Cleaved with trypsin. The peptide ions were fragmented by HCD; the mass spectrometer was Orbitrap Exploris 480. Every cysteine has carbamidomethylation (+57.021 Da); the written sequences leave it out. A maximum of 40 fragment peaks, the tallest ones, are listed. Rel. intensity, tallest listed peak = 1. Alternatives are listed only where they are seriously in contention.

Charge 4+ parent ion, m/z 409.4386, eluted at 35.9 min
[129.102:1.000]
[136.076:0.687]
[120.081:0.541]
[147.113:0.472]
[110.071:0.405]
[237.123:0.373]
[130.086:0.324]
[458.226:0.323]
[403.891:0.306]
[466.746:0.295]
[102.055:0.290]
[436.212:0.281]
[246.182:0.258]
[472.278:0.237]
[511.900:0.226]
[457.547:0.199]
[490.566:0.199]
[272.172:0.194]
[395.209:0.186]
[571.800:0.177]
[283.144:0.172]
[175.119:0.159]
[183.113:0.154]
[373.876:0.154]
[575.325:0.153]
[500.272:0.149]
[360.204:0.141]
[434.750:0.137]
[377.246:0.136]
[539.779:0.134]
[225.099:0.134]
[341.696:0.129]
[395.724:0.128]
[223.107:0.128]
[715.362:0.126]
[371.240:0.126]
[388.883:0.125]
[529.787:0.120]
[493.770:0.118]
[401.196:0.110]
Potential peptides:
1. TYSHEVEHM[Oxidation]CVVK, high
Mods: oxidation on M9; Mass error: +1.5 ppm; Bonds covered: 4 of 12; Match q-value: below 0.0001; Stretches of unproven order: S3-V11
Peaks accounted for: 129.10 y1-H2O+, 136.08 imm Y, 147.11 y1+, 110.07 imm H, 237.12 a2+, 130.09 y1-NH3+, 102.06 imm E, 246.18 y2+, 511.90 y12+++, 457.55 y11+++